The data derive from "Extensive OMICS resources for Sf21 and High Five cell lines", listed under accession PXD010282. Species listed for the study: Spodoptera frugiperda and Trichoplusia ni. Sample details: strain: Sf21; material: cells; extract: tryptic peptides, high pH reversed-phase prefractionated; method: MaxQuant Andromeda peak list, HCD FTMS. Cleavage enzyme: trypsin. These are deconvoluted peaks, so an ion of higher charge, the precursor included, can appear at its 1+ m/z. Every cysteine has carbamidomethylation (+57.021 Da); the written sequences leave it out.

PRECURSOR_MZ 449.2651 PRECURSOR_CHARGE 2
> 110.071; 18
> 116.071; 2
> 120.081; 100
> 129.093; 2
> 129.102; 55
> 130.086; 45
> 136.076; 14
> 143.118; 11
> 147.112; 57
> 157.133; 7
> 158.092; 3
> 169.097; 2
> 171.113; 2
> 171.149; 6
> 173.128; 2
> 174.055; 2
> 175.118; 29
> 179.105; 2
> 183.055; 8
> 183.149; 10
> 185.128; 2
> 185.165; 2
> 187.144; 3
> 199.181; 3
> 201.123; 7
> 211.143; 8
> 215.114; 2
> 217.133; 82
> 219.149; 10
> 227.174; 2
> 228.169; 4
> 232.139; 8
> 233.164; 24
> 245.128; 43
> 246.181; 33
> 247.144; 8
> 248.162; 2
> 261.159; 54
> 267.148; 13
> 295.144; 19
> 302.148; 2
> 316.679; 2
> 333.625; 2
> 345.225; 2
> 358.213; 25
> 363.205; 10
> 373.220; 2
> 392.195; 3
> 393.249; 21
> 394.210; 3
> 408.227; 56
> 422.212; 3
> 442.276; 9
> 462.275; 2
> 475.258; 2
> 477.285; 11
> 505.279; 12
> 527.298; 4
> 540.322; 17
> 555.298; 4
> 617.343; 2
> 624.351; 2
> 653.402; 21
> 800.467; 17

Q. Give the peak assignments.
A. {"147.112": "y1 +K", "246.181": "y2 +V", "393.249": "y3 +F", "540.322": "y4 +F", "653.402": "y5 +L", "800.467": "y6 +F", "245.128": "b2 +PF", "358.213": "b3 +L", "505.279": "b4 +F", "129.102": "y1-H2O", "130.086": "y1-NH3", "228.169": "y2-H2O", "217.133": "a2", "477.285": "a4", "219.149": "internal-FV-CO", "233.164": "internal-FL-CO", "247.144": "internal-FV", "261.159": "internal-FL", "267.148": "internal-FF-CO", "295.144": "internal-FF", "394.210": "internal-FFV", "408.227": "internal-FLF", "555.298": "internal-FLFF", "120.081": "Imm-F"}

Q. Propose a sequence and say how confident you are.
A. PFLFFVK
Estimated confidence: almost certain
Not ruled out: none

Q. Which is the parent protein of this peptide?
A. Notchless protein homolog 1 (LOC118269117, A0A9R0EKC6, Spodoptera frugiperda), residues 50 to 56; the same sequence is also encoded elsewhere (other genes: 1).